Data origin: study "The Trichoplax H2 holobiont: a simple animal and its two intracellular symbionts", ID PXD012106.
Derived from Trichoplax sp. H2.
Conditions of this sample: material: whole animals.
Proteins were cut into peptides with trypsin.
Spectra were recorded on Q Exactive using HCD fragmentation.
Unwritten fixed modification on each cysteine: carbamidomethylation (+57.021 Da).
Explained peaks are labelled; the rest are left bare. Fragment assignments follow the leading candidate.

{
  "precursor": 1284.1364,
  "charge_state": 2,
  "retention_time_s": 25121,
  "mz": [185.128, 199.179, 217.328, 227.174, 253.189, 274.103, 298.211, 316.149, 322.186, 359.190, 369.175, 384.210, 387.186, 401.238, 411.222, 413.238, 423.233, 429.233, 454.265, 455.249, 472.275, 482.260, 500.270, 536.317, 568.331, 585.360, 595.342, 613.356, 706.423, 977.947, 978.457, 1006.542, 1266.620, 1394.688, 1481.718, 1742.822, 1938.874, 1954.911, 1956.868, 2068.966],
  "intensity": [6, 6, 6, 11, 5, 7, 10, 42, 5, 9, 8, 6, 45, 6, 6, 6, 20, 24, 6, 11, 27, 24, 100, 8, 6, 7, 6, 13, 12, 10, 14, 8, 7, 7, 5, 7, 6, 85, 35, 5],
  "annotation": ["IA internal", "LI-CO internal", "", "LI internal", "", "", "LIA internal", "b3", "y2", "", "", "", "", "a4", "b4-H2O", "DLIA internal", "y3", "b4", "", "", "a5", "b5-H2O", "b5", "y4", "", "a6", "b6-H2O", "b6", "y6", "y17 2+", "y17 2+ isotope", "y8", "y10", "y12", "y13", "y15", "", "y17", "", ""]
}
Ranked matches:
  SDLIAIPDFNSGAMENWGLITFR (firm, 99%)
PTMs: none
Molecular formula: C116H175N29O35S
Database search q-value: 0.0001
Protein match: Aminopeptidase (TRIADDRAFT_36517, B3S7T8)
Order taken from the database: S1-L3, P7-D8, F9-N10, G12-A13, M14-E15, N16-W17, G18-L19, F22-R23